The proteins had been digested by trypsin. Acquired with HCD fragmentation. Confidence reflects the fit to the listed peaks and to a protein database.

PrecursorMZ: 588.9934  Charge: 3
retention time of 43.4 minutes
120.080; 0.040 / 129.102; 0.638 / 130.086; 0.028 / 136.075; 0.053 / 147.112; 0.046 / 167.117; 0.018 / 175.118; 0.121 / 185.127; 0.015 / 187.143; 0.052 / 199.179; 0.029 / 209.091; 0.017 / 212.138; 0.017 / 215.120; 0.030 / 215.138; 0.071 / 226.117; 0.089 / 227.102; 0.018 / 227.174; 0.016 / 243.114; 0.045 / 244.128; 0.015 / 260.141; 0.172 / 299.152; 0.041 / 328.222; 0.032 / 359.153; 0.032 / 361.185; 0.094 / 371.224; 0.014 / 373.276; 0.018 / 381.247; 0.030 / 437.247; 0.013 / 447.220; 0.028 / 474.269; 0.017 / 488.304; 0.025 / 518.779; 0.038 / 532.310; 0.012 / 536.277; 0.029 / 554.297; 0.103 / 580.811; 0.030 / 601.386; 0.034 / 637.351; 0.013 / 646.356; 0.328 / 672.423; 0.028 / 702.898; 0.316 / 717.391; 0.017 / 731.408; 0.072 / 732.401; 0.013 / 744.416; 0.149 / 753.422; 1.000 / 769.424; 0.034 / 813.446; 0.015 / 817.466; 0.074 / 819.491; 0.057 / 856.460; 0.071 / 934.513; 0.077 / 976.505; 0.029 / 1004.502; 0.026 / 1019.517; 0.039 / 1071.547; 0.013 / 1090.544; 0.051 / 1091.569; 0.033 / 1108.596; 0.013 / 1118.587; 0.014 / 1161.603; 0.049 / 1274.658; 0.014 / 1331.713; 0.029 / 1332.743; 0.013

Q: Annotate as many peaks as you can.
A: y(1) +R = 175.12 | y(8)²⁺ = 437.25 | y(10)²⁺ +AY = 554.30 | y(12)²⁺ +IA = 646.36 | y(14)²⁺ +TL = 753.42 | y(15)²⁺ +K = 817.47 | b(2) +MK = 260.14 | b(3) +T = 361.19 | b(4) +L = 474.27 | b(10)²⁺ = 518.78 | b(13)²⁺ +VLR = 702.90 | b(14)²⁺ +G = 731.41 | y(7)-NH3 = 769.42 | y(8)-NH3 = 856.46 | y(10)-NH3 = 1090.54 | y(11)-NH3 = 1161.60 | y(11)-H2O²⁺ = 580.81 | y(12)-NH3 = 1274.66 | y(12)-H2O²⁺ = 637.35 | y(14)-H2O²⁺ = 744.42 | b(2)-NH3 = 243.11 | b(10)-NH3 = 1019.52 | b(11)-NH3 = 1118.59 | IA internal = 185.13 | TL-CO internal = 187.14 | LI-CO internal = 199.18 | TL internal = 215.14 | SGV-H2O internal = 226.12 | LI internal = 227.17 | SGV internal = 244.13 | TLI internal = 328.22 | imm Y = 136.08

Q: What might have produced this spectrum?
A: MKTLIAAYSGVLRGER
Reliability: near certain, 99%